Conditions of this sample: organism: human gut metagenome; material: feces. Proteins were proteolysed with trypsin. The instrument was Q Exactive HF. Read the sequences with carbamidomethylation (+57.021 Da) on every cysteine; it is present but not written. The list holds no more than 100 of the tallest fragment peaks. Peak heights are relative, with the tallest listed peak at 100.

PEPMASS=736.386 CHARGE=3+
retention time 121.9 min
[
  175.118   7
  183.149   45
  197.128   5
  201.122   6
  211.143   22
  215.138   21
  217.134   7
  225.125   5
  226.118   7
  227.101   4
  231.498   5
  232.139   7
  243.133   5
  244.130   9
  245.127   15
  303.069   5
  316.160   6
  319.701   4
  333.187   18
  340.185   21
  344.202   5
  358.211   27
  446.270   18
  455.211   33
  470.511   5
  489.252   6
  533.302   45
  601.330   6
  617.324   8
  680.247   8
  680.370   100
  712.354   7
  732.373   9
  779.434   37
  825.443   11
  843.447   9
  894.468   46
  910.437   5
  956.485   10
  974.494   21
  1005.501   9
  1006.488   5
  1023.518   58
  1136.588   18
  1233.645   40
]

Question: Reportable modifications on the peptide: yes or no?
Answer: No.

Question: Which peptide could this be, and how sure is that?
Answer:
- EIDKPFLMPIEDVFSITGR | 0.99

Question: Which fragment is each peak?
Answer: 680.370: y_6+, 894.468: y_8+, 533.302: y_5+, 183.149: int(PI-CO), 1233.645: y_11+, 779.434: y_7+, 455.211: int(PIED), 358.211: int(PFL), 211.143: int(PI), 974.494: b_8+, 340.185: int(PIE), 215.138: a_2+, 1136.588: y_10+, 446.270: y_4+, 333.187: y_3+, 245.127: int(PF), 825.443: b_7-H2O+, 956.485: b_8-H2O+, 1005.501: y_9-H2O+, 244.130: int(DK), 617.324: y_11++, 175.118: y_1+, 217.134: int(PF-CO), 232.139: y_2+, 489.252: int(PFLM), 201.122: int(SI), 316.160: y_3-NH3+, 225.125: b_2-H2O+, 243.133: b_2+, 1006.488: y_9-NH3+

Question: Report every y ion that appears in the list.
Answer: y1, y2, y3, y4, y5, y6, y7, y8, y10 and y11.